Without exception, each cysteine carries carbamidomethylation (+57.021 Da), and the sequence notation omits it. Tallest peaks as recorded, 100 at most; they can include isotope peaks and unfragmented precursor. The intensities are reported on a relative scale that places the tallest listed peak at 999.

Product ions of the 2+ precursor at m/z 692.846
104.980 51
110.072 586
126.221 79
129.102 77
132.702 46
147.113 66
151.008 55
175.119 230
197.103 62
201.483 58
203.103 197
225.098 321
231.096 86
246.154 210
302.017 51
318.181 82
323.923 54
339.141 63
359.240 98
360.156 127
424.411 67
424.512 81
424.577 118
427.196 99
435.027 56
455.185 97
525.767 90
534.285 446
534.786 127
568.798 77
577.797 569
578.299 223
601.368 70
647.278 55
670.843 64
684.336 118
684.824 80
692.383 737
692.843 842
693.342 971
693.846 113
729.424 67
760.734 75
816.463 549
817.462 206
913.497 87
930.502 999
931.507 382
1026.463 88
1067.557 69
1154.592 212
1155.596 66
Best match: TESHNSQELIAR
Confidence: confident
Mods: none; Intensity explained: 79%; Bonds covered: 9 of 11; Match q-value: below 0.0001; Protein match: SD10334p (unc-45, Q960B1)
Matched peaks: 175.119 -> y1 +R | 246.154 -> y2 +A | 359.240 -> y3 +I | 601.368 -> y5 +EL | 729.424 -> y6 +Q | 816.463 -> y7 +S | 930.502 -> y8 +N | 1067.557 -> y9 +H | 534.285 -> y9++ | 1154.592 -> y10 +S | 577.797 -> y10++ | 231.096 -> b2 +TE | 455.185 -> b4 +SH | 1026.463 -> b9 | 525.767 -> y9-NH3++ | 568.798 -> y10-H2O++ | 203.103 -> a2 | 427.196 -> a4 | 684.336 -> precursor-NH3++ | 692.843 -> precursor++ | 197.103 -> internal SH-CO | 225.098 -> internal SH | 339.141 -> internal SHN | 110.072 -> Imm-H | 534.786 -> y9++ isotope | 578.299 -> y10++ isotope | 693.342 -> precursor++ isotope | 693.846 -> precursor++ 2nd isotope | 817.462 -> y7 isotope | 931.507 -> y8 isotope | 1155.596 -> y10 isotope

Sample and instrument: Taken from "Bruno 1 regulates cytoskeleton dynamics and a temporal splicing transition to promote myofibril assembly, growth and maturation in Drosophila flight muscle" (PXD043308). Sample species: Drosophila melanogaster. Cleavage enzyme: trypsin. MS/MS on Q Exactive HF, fragmentation by HCD.